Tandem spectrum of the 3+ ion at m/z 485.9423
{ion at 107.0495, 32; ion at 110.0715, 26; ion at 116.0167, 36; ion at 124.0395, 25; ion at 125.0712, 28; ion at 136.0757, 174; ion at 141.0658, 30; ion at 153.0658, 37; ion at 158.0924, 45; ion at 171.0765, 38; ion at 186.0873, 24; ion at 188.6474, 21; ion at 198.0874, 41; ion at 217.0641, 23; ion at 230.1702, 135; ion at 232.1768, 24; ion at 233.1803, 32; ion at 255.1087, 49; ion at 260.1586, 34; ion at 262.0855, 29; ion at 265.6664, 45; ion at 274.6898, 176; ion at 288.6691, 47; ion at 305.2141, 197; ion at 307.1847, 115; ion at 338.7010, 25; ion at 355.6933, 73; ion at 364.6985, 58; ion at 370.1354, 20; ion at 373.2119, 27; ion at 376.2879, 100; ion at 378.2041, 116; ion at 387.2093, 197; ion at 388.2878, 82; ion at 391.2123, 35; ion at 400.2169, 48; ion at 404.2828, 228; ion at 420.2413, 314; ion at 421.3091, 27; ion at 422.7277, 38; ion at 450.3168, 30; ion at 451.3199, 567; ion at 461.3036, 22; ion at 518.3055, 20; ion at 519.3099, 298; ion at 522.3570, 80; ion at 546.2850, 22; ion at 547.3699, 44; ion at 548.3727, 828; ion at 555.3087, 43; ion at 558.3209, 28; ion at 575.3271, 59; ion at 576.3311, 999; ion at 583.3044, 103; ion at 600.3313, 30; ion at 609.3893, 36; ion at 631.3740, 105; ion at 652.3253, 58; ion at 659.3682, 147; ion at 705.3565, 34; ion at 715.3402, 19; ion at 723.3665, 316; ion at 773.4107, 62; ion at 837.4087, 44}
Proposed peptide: [TMTpro]-VDGM[Oxidation]NAPK[TMTpro]
Est. probability: 99%
Modifications: a TMTpro tag on the N-terminus, oxidation on M4 and a TMTpro tag on K8 | Mass error: +0.2 ppm | Intensity explained: 60% | Backbone bonds with an ion: 7 of 7 | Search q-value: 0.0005 | Organism: Homo sapiens | Neutral mass: 1454.805 Da | Residues whose order the peaks leave open: none
Assignments:
| m/z | ion |
|---|---|
| 576.3311 | b3 |
| 548.3727 | y2 |
| 451.3199 | y1 |
| 723.3665 | b4 |
| 519.3099 | b2 |
| 404.2828 | b1 |
| 305.2141 | tag ion |
| 274.6898 | y2++ |
| 659.3682 | b4-CH4SO |
| 376.2879 | a1 |
| 773.4107 | b5-CH4SO |
| 158.0924 | NA-CO internal |
| 837.4087 | b5 |
| 705.3565 | b4-H2O |
| 262.0855 | M[Oxidation]N internal |
| 558.3209 | b3-H2O |
| 186.0873 | NA internal |

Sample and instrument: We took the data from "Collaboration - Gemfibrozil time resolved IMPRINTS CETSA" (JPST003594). The sample under study is from Homo sapiens. Sample conditions: strain: PC3; fraction: 8. Protein cleavage by trypsin. The fragmentation method was HCD, and the measurements were made on Q Exactive.